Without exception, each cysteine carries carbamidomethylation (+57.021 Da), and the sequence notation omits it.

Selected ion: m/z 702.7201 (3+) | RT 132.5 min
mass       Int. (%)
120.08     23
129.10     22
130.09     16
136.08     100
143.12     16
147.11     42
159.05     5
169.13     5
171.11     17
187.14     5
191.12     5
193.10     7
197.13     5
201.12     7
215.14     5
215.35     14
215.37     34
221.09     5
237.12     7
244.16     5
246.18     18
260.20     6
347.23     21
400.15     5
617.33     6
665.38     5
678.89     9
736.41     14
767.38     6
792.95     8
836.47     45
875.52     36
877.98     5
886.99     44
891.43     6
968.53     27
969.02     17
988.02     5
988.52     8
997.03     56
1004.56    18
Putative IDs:
* IGYTSLDEVIGRNDLITVK | 0.99
Theoretical neutral mass: 2105.1368 Da
Error: +0.8 ppm
Share of listed intensity explained: 72%
Bond coverage: 11 of 18
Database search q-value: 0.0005
Matched peaks: 129.10 -> y1-H2O, 130.09 -> y1-NH3, 136.08 -> imm. Y, 143.12 -> a2, 147.11 -> y1, 171.11 -> b2, 187.14 -> int. IT-CO, 193.10 -> int. GY-CO, 197.13 -> int. IT-H2O, 201.12 -> int. SL, 215.14 -> int. IT, 221.09 -> int. GY, 246.18 -> y2, 347.23 -> y3, 617.33 -> b6-H2O, 678.89 -> y12++, 736.41 -> y13++, 767.38 -> b14++, 792.95 -> y14++, 836.47 -> y15++, 886.99 -> y16++, 968.53 -> y17++, 988.02 -> y18-H2O++, 988.52 -> y18-NH3++, 997.03 -> y18++

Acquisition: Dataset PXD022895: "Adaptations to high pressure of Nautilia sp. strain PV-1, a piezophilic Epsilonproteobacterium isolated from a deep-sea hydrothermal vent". The sample was prepared from Nautilia sp. PV-1. Sample conditions: strain: PV-1; material: cells; genome: NZ_CP026530. The peptides come from proteins digested with trypsin. Instrument: Q Exactive HF.